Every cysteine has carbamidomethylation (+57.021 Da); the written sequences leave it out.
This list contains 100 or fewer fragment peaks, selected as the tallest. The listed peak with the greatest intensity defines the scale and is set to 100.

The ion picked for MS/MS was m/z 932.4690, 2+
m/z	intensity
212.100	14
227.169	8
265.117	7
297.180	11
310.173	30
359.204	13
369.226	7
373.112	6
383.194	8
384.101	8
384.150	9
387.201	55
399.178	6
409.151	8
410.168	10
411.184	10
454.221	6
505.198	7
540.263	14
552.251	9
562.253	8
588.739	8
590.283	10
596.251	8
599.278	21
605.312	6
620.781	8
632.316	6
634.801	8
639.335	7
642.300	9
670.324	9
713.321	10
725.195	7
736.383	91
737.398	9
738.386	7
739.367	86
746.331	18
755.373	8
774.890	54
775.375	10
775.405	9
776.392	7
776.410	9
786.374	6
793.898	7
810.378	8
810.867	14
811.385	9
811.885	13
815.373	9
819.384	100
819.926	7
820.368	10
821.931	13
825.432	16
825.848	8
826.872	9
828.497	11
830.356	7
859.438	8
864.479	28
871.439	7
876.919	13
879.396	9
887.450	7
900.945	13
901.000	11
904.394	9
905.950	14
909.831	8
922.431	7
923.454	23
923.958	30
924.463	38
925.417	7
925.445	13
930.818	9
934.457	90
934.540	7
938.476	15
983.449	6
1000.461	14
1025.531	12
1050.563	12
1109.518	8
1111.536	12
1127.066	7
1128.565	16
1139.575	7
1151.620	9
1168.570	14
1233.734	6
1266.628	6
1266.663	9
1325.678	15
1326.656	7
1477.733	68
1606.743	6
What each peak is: {"y2 +YK": 310.173, "y4 +TE": 540.263, "y5 +V": 639.335, "y6 +P": 736.383, "y7 +K": 864.479, "y8 +W": 1050.563, "y9 +T": 1151.620, "y12 +PDN": 1477.733, "y12²⁺": 739.367, "y13²⁺ +C": 819.384, "b3 +LLC": 387.201, "b5 +PD": 599.278, "b6 +N": 713.321, "b8 +TW": 1000.461, "b9 +K": 1128.565, "y13-H2O²⁺": 810.378, "y13-NH3²⁺": 810.867, "b9-NH3": 1111.536, "precursor-H2O²⁺": 923.454, "precursor-NH3²⁺": 923.958, "PVTEY internal": 590.283, "precursor-NH3²⁺ 13C": 924.463}
Best hit: LLCPDNTWKPVTEYK
ID confidence: secure
Close rivals: none
Modified residues: only the fixed ones
Formula: C85H130N20O25S
Calculated monoisotopic mass: 1862.9237 Da
Precursor error: -0.1 ppm
Intensity explained: 45%
Bonds covered: 10 of 14
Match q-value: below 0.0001
Protein match: Lactotransferrin (Ltf, P08071)
Neutral mass: 1862.923 Da

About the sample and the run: Sample: Mus musculus. Sample details: material: spleen macrophages; health: beta-thalassemia; genotype: Hbbth3/+ (heterozygous beta1/beta2 globin deletion). The proteins were cleaved with trypsin. Spectra were acquired on timsTOF Pro 2.